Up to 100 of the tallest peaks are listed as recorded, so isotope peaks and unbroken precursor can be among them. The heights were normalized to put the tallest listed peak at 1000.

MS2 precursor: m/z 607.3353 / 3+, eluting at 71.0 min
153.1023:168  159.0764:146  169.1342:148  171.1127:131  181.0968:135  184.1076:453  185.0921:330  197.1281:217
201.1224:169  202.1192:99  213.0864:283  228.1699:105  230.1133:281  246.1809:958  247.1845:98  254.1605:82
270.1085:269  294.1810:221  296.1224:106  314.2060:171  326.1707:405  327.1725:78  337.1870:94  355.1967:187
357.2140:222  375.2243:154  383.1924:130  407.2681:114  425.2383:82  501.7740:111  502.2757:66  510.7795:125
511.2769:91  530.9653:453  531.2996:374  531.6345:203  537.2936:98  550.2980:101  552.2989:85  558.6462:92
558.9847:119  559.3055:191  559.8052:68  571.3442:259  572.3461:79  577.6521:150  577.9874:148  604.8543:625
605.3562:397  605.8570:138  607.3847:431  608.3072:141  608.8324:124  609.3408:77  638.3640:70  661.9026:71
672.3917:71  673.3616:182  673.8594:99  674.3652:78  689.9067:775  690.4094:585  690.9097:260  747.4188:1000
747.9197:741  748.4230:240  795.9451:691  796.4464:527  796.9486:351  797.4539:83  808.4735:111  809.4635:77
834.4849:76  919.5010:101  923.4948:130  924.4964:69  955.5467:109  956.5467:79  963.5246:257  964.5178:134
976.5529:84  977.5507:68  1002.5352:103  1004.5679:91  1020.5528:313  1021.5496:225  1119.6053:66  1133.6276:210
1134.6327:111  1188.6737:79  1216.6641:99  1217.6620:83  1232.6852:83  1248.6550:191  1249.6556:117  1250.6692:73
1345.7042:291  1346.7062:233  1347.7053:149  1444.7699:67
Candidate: AGTPDGLPRPSVTPVEVK [99%]
Modifications: none | Theoretical neutral mass: 1818.9840 Da | Share of listed intensity explained: 54% | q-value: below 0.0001 | Source protein: Phosphonopyruvate decarboxylase (ppd, Q1LMD8) | Position in protein: 361-378 | Protein's organism: Cupriavidus metallidurans | Observed mass: 1818.984 Da | Stretches of unproven order: A1-T3, G6-L7, P8-R9, P10-V12, P14-V15, V17-K18
Fragment annotation:
y2 246.18
y3 375.22
y5 571.34
y6 672.39
y9 955.55
y11++ 604.85
y13++ 689.91
y14++ 747.42
y15++ 795.95
y15+++ 530.97
b3 230.11
y2-H2O 228.17
y3-H2O 357.21
a3 202.12
int. PDG 270.11
int. PVE 326.17
int. PDGL 383.19
int. PVEV 425.24
int. PRPSVT 638.36
y2 M+1 247.18
int. PVE M+1 327.17
y15+++ M+1 531.30
y15+++ M+2 531.63
y5 M+1 572.35
y11++ M+1 605.36
y11++ M+2 605.86
y13++ M+1 690.41
y13++ M+2 690.91
y14++ M+1 747.92
y14++ M+2 748.42
y15++ M+1 796.45
y15++ M+2 796.95
y15++ M+3 797.45
y9 M+1 956.55

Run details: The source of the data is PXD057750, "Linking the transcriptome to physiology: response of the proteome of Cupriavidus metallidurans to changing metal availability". The sample material stems from Cupriavidus metallidurans CH34. The sample: medium: Tris-buffered mineral salt medium with sodium gluconate. Protease used: trypsin. Which instrument and fragmentation? Orbitrap Exploris 480 and HCD.